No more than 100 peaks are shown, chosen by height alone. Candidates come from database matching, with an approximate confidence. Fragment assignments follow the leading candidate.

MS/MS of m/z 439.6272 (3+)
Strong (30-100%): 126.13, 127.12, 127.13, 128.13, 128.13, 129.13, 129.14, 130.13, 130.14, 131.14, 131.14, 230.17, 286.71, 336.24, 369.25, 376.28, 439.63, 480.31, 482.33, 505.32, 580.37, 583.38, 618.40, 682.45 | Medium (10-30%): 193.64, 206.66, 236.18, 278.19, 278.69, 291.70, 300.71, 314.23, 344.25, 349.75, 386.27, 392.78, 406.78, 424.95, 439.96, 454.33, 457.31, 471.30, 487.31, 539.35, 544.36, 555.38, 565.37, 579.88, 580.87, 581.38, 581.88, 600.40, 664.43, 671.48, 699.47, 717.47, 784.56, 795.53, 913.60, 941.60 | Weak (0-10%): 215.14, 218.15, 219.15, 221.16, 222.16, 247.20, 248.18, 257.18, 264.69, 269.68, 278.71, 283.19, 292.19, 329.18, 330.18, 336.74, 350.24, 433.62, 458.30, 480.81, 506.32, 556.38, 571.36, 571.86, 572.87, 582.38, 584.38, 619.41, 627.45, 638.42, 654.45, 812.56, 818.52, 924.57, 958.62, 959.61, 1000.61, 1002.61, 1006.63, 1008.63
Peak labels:
tag reporter: 126.13
tag reporter: 127.12
tag reporter: 127.13
tag reporter: 128.13
tag reporter: 128.13
tag reporter: 129.13
tag reporter: 129.14
tag reporter: 130.13
tag reporter: 130.14
tag reporter: 131.14
tag reporter: 131.14
b1++: 193.64
int. LT: 215.14
whole tag: 230.17
b3-H2O++: 291.70
b3-NH3++: 292.19
b3++: 300.71
b4++: 350.24
y1: 376.28
b1: 386.27
b5++: 406.78
precursor-H2O+++: 433.62
precursor+++: 439.63
precursor+++ iso1: 439.96
b6++: 471.30
b2-NH3: 482.33
y2-H2O: 487.31
y2: 505.32
y2 iso1: 506.32
b3-NH3: 583.38
b3-NH3 iso1: 584.38
b3: 600.40
y3: 618.40
y3 iso1: 619.41
a4: 671.48
b4-NH3: 682.45
b4: 699.47
y4: 717.47
a5: 784.56
b5-NH3: 795.53
b5: 812.56
y5: 818.52
a6: 913.60
b6-NH3: 924.57
b6: 941.60
Call: (tmt)-RLTVLEK(tmt) (99%)
PTMs: a TMT 6/10/11-plex tag on the N-terminus and a TMT 6/10/11-plex tag on K7
Elemental formula: C54[13C]8H111N13[15N]2O15
Calculated mass: 1315.8593 Da
Precursor mass error: +0.3 ppm
Intensity explained: 66%
Cleavages seen: 6 of 6
Protein's organism: Rattus norvegicus
Neutral mass: 1315.860 Da
Order not shown by the fragments: none

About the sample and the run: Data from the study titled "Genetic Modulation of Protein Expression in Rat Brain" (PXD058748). Sample origin: Rattus norvegicus. Enzymatic digestion was performed using trypsin. Instrument: Orbitrap Fusion; fragmentation: HCD.